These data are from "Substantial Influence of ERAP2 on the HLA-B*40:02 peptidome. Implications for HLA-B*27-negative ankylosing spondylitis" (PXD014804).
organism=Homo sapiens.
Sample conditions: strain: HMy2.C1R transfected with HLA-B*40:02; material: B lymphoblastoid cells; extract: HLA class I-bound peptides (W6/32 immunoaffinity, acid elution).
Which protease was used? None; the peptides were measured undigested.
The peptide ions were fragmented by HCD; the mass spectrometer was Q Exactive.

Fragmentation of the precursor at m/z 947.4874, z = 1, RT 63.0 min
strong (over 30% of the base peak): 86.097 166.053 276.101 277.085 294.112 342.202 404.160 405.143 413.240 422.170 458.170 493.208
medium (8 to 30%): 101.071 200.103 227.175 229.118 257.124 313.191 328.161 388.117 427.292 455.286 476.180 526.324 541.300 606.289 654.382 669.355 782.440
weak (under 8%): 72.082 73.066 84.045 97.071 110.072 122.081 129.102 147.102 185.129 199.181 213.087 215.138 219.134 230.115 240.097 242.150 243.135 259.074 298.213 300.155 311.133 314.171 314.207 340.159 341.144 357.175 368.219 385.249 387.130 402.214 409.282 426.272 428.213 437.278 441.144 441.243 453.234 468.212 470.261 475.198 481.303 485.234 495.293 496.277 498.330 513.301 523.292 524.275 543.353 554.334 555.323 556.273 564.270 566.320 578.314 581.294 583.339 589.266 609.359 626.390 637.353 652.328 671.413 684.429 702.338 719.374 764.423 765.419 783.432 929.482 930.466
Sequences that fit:
  LDLIAQQM[+15.9949] | 0.99
Precursor mass error: +0.8 ppm
Explained intensity: 69%
Peak assignments:
166.05	y1 +M[+15.9949]
294.11	y2 +Q
422.17	y3 +Q
493.21	y4 +A
606.29	y5 +I
719.37	y6 +L
229.12	b2 +LD
342.20	b3 +L
455.29	b4 +I
526.32	b5 +A
654.38	b6 +Q
782.44	b7 +Q
230.12	y2-CH4SO
276.10	y2-H2O
404.16	y3-H2O
475.20	y4-H2O
476.18	y4-NH3
589.27	y5-NH3
437.28	b4-H2O
637.35	b6-NH3
764.42	b7-H2O
765.42	b7-NH3
314.21	a3
427.29	a4
498.33	a5
626.39	a6
929.48	prec-H2O
930.47	prec-NH3
185.13	int IA
199.18	int LI-CO
200.10	int AQ
227.18	int LI
257.12	int QQ
298.21	int LIA
328.16	int AQQ
413.24	int DLIA
426.27	int LIAQ
441.24	int IAQQ
84.05	immonium Q-NH3
86.10	immonium L/I
101.07	immonium Q